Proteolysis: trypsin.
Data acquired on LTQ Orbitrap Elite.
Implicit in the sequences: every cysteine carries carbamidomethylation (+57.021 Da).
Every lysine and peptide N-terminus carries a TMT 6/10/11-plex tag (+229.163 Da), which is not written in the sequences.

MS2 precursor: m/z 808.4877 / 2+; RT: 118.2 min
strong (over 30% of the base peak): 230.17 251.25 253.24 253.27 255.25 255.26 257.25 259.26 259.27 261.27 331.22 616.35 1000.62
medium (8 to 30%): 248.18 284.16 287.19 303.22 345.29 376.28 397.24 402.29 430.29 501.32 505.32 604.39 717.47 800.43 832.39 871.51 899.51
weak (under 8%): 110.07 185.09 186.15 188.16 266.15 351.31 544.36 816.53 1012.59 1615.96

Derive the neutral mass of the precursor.
Evaluating 2 × (m/z − 1.00728) gives 1614.961 Da.

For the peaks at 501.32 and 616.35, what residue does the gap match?
The peaks are 115.03 apart, matching aspartate (D) with residue mass 115.03.

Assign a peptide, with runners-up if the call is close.
TVADPSVLVEK
Chance of being right: 0.99

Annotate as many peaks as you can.
230.17 is whole tag, 616.35 is b4, 331.22 is b1, 1000.62 is y7, 376.28 is y1, 430.29 is b2, 717.47 is y4, 505.32 is y2, 501.32 is b3, 604.39 is y3, 303.22 is a1, 800.43 is b6, 284.16 is int(PSV), 402.29 is a2, 899.51 is b7, 871.51 is a7, 397.24 is int(PSVL), 266.15 is int(PSV-H2O), 1615.96 is parent, 816.53 is y5, 1012.59 is b8

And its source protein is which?
Bifunctional purine biosynthesis protein ATIC (MGAL_10B056765, A0A8B6CPA4), residues 110 to 120.

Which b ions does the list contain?
b1, b2, b3, b4, b6, b7 and b8.